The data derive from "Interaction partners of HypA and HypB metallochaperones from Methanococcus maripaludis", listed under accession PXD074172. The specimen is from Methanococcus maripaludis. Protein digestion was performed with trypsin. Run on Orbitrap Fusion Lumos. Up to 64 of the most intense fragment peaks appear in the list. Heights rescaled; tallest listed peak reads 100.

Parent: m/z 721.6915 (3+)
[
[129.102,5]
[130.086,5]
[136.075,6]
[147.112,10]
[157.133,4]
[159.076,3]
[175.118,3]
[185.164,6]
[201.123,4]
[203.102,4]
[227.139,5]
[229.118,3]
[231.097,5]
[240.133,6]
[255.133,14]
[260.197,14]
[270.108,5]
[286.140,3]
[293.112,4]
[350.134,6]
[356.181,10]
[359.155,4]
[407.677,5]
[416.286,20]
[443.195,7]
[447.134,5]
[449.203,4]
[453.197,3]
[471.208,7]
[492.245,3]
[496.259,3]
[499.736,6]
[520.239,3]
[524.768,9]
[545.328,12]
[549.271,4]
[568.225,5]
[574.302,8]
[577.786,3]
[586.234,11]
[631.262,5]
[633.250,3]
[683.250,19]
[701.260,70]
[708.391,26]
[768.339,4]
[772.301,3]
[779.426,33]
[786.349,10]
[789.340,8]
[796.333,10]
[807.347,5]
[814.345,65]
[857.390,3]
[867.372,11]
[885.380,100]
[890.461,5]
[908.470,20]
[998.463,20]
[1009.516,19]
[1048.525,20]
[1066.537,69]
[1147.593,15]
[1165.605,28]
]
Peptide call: [+26.0157]-LDTDDDLAIVGTEAYEGVIK (medium)
Precursor neutral mass: 2162.053 Da
Annotated peaks: 147.112 = y(1), 260.197 = y(2), 416.286 = y(4), 545.328 = y(5), 708.391 = y(6), 779.426 = y(7), 908.470 = y(8), 1009.516 = y(9), 1066.537 = y(10), 1165.605 = y(11), 255.133 = b(2), 356.181 = b(3), 471.208 = b(4), 586.234 = b(5), 701.260 = b(6), 814.345 = b(7), 885.380 = b(8), 998.463 = b(9), 129.102 = y(1)-H2O, 130.086 = y(1)-NH3, 890.461 = y(8)-H2O, 496.259 = y(9)-H2O++, 1048.525 = y(10)-H2O, 524.768 = y(10)-H2O++, 1147.593 = y(11)-H2O, 574.302 = y(11)-H2O++, 453.197 = b(4)-H2O, 568.225 = b(5)-H2O, 683.250 = b(6)-H2O, 796.333 = b(7)-H2O, 867.372 = b(8)-H2O, 227.139 = a(2), 786.349 = a(7), 857.390 = a(8), 159.076 = int GT, 201.123 = int DL-CO, 203.102 = int TE-CO, 229.118 = int DL, 231.097 = int TE, 286.140 = int EGV, 293.112 = int YE, 350.134 = int YEG, 359.155 = int GTEA, 447.134 = int DTDD, 449.203 = int YEGV, 136.075 = Y immonium